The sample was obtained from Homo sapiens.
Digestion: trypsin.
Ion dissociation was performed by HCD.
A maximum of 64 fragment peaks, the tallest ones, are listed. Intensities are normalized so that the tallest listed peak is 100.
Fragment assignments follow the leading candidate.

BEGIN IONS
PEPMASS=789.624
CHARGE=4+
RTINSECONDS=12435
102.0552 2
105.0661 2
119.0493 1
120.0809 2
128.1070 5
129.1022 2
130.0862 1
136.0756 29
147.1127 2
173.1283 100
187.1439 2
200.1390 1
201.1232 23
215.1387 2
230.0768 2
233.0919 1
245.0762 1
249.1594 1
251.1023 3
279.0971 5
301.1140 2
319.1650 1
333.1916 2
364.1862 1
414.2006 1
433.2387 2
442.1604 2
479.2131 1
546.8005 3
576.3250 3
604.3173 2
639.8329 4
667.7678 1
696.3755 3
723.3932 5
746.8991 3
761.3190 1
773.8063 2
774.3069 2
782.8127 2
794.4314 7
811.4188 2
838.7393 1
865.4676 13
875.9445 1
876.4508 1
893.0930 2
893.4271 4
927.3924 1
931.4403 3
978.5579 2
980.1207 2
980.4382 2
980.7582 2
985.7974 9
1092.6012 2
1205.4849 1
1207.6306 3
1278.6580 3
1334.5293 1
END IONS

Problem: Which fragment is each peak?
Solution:
* 102.0552 = E immonium
* 120.0809 = F immonium
* 129.1022 = y1-H2O
* 130.0862 = y1-NH3
* 136.0756 = Y immonium
* 147.1127 = y1
* 173.1283 = a2
* 187.1439 = int TL-CO
* 201.1232 = b2
* 215.1387 = int TL
* 230.0768 = int ND
* 245.0762 = int DE
* 251.1023 = int YD-CO
* 279.0971 = int YD
* 301.1140 = int AND
* 333.1916 = y2
* 364.1862 = b3
* 414.2006 = int LADN
* 433.2387 = y7++
* 442.1604 = int YDY
* 479.2131 = b4
* 546.8005 = y9++
* 576.3250 = y4
* 604.3173 = y10++
* 639.8329 = y11++
* 696.3755 = y12++
* 723.3932 = y5
* 746.8991 = y13++
* 794.4314 = y6
* 811.4188 = y14++
* 838.7393 = y22+++
* 865.4676 = y7
* 875.9445 = y15++
* 876.4508 = y15++ iso1
* 893.0930 = y23+++
* 893.4271 = y23+++ iso1
* 931.4403 = y24+++
* 978.5579 = y8
* 985.7974 = y25+++
* 1092.6012 = y9
* 1207.6306 = y10
* 1278.6580 = y11

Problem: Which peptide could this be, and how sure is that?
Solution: SIYDYYRSGANDEETLADNIAAFSRWK
Confidence: 0.99
Next best: -

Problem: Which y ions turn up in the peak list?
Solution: y1, y2, y4, y5, y6, y7, y8, y9, y10, y11, y12, y13, y14, y15, y22, y23, y24 and y25.

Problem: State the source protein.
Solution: 2-Hydroxyacid oxidase 1 (HAO1, Q9UJM8), residues 22 to 48.

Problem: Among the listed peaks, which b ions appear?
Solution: b2, b3 and b4.

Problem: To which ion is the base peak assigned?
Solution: The annotation at m/z 173.1283 is a2, which stands for the first 2 residues (SI), charge 1+, minus CO.